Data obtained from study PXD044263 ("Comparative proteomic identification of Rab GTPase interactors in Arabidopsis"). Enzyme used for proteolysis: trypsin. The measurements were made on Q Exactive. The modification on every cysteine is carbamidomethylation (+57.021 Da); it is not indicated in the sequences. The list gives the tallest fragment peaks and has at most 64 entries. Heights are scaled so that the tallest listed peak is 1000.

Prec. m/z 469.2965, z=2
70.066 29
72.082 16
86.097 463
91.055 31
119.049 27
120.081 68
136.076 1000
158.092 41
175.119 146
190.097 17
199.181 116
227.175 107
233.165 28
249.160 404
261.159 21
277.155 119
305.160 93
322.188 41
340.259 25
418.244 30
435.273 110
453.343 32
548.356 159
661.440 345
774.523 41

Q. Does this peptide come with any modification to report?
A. No, there is none to report.

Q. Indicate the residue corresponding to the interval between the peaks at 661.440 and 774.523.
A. The match is leucine or isoleucine (L/I): gap 113.083, residue mass 113.084.

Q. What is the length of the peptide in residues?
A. Residues: 7.

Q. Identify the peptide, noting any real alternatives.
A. YLLILFR
Confidence: 0.99

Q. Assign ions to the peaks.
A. 86.10: imm. L/I, 120.08: imm. F, 136.08: imm. Y, 158.09: y1-NH3, 175.12: y1, 199.18: int. LL-CO, 227.18: int. LL, 233.17: int. LF-CO, 249.16: a2, 261.16: int. LF, 277.16: b2, 305.16: y2-NH3, 322.19: y2, 340.26: int. LLI, 418.24: y3-NH3, 435.27: y3, 453.34: int. LLIL, 548.36: y4, 661.44: y5, 774.52: y6

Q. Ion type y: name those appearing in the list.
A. y1, y2, y3, y4, y5 and y6.